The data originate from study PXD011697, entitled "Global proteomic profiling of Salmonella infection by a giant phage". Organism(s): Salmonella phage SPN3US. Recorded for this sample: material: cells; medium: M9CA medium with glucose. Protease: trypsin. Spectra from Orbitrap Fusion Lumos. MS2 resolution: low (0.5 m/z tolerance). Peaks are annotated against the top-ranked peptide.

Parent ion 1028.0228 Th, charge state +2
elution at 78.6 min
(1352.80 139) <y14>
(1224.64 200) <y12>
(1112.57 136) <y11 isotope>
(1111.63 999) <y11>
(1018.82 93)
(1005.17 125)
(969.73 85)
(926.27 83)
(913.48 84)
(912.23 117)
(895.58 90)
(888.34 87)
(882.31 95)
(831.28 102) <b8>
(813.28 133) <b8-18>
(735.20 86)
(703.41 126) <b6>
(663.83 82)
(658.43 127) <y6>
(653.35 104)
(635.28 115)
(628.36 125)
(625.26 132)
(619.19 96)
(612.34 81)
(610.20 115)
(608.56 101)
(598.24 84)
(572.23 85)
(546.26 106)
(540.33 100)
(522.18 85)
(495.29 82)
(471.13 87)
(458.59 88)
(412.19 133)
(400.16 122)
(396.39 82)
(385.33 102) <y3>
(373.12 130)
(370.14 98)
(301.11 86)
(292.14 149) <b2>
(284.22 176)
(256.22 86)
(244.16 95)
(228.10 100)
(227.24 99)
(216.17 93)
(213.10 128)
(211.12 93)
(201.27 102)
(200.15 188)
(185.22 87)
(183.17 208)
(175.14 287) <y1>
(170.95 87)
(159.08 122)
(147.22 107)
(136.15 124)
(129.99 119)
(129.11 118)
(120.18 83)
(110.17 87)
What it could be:
#1 MC(+57.02)PDAQGALPGSVISVSPLR, 0.90
Modified residues: carbamidomethylation on C2 | Calculated mass: 2054.0289 Da | Share of listed intensity explained: 31% | Bond coverage: 7 of 19 | Observed mass: 2054.031 Da | Order not shown by the fragments: M1-C2, P3-Q6, G7-A8, P10-I14, S15-S17, P18-L19